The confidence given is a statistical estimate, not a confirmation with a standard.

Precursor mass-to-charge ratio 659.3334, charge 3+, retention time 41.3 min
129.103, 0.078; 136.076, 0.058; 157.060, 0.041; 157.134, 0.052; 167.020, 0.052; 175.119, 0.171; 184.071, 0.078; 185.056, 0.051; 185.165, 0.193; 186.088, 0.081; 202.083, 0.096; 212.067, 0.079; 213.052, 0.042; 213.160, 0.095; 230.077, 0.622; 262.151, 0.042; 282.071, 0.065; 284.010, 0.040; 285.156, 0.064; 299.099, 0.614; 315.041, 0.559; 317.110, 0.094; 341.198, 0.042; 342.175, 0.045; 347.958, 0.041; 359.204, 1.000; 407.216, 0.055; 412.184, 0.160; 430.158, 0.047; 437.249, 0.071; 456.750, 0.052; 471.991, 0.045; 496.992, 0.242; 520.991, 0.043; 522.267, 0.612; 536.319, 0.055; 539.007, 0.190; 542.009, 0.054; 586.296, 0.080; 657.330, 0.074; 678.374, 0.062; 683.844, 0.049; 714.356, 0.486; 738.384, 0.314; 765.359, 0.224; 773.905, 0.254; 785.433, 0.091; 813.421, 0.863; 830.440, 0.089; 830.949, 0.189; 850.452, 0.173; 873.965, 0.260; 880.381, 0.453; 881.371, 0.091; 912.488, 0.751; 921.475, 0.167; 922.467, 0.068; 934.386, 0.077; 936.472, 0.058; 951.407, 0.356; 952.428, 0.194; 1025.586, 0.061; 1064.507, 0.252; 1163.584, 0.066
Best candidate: RNDSLAGVVIADNEYPSR, confident, 99%
Modified residues: none
Precursor mass error: +1.2 ppm
Matched intensity: 65%
Organism: Homo sapiens
Assignments: {"Y immonium": 136.076, "y1": 175.119, "internal VI-28": 185.165, "internal ND-28": 202.083, "internal VI": 213.160, "internal ND": 230.077, "y2": 262.151, "internal NDS-18": 299.099, "internal NDS": 317.110, "y3-18": 341.198, "y3-17": 342.175, "y3": 359.204, "b8^2": 407.216, "internal ADNE": 430.158, "b9^2": 456.750, "y4": 522.267, "b5": 586.296, "b6": 657.330, "b7": 714.356, "y6": 765.359, "a8": 785.433, "b8": 813.421, "y7": 880.381, "b9": 912.488, "y8-17": 934.386, "y8": 951.407, "b10": 1025.586, "y9": 1064.507, "y10": 1163.584}

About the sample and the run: The biological source of the sample is Homo sapiens. Precursors were fragmented using HCD.